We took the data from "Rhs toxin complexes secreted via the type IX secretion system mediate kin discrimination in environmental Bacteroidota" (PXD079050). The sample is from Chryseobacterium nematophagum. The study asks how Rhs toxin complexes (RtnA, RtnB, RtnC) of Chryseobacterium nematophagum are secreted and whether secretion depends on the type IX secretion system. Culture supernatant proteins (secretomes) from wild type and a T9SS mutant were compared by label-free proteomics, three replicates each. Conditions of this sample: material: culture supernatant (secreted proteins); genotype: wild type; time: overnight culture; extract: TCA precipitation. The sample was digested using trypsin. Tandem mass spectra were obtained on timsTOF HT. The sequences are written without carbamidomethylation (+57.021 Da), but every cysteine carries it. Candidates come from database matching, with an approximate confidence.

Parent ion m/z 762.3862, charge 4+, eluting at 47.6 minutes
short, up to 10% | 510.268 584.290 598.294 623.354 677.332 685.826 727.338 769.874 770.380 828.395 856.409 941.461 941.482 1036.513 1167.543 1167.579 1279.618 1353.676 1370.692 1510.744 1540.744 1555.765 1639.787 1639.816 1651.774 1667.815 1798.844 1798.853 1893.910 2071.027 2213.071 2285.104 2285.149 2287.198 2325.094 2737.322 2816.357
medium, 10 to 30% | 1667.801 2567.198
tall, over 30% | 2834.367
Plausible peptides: {"IVPAVNQIEFHPGYWQPELTEYCKK": 0.90}
Theoretical neutral mass: 3045.5059 Da | Precursor error: +3.2 ppm | Explained intensity: 58% | Bond coverage: 10 of 24 | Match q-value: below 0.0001 | From protein: Aldo/keto reductase (D1632_09640, A0A3M7LCY4)
Annotation:
y4: 598.294
y5: 727.338
y6: 828.395
y7: 941.482
y9: 1167.579
y9²⁺: 584.290
y14: 1798.844
y18: 2325.094
y20: 2567.198
y20³⁺: 856.409
y22: 2737.322
y23: 2834.367
y23-H2O: 2816.357
PAVNQ internal: 510.268
PAVNQI internal: 623.354